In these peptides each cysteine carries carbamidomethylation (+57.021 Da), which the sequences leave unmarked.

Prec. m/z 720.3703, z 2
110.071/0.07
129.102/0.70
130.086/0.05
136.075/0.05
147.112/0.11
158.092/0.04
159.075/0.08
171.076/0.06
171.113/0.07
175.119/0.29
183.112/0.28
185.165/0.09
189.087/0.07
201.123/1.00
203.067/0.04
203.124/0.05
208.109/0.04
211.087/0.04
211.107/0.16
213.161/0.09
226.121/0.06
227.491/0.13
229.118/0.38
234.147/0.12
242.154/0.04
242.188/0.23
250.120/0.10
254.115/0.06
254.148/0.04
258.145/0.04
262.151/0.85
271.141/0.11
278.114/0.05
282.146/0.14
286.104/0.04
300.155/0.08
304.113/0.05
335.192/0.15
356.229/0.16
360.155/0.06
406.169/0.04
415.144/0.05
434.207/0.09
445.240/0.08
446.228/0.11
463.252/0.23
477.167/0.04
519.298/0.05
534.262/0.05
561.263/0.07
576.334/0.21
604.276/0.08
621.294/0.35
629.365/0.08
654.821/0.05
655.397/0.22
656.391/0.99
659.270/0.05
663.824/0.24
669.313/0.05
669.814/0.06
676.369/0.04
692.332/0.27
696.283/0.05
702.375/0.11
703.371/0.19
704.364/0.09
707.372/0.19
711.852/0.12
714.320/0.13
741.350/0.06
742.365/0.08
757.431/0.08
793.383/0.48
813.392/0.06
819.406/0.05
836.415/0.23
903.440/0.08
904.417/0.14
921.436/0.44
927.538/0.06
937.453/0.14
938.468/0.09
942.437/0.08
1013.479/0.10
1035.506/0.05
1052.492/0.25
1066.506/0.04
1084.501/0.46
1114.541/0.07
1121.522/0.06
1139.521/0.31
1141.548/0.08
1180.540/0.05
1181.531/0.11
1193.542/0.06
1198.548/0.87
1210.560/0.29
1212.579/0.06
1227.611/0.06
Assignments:
- immonium Y, 136.075
- y1-NH3, 158.092
- y1, 175.119
- b2, 242.188
- y2, 262.151
- b3, 356.229
- y3-NH3, 360.155
- int. NYQ, 406.169
- b4, 519.298
- int. KNYQ, 534.262
- y5-NH3, 604.276
- y5, 621.294
- y11-H2O(2+), 654.821
- y11(2+), 663.824
- y6, 692.332
- prec-NH3(2+), 711.852
- y7, 793.383
- y8-H2O, 903.440
- y8-NH3, 904.417
- y8, 921.436
- y9-H2O, 1066.506
- y9, 1084.501
- y10-H2O, 1180.540
- y10-NH3, 1181.531
- y10, 1198.548
Peptide: IKNYQTAPFDSR [secure]
Modifications: none
Chemical formula: C64H98N18O20
Calculated mass: 1438.7205 Da
Error: +3.9 ppm
Share of listed intensity explained: 36%
Cleavages seen: 9 of 11
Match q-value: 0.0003
From protein: Cytochrome c oxidase subunit 6B1 (COX6B1, P00429)
Residues: 9-20
Organism: Bos taurus
Order not fixed by the main ion series: P8-D10

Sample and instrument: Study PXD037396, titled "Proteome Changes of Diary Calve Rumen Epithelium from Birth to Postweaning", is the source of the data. The biological source of the sample is Bos taurus. Sample details: strain: Holstein; material: rumen epithelium. Digestion enzyme: trypsin. The mass spectrometer used was Q Exactive HF, with HCD as the fragmentation method.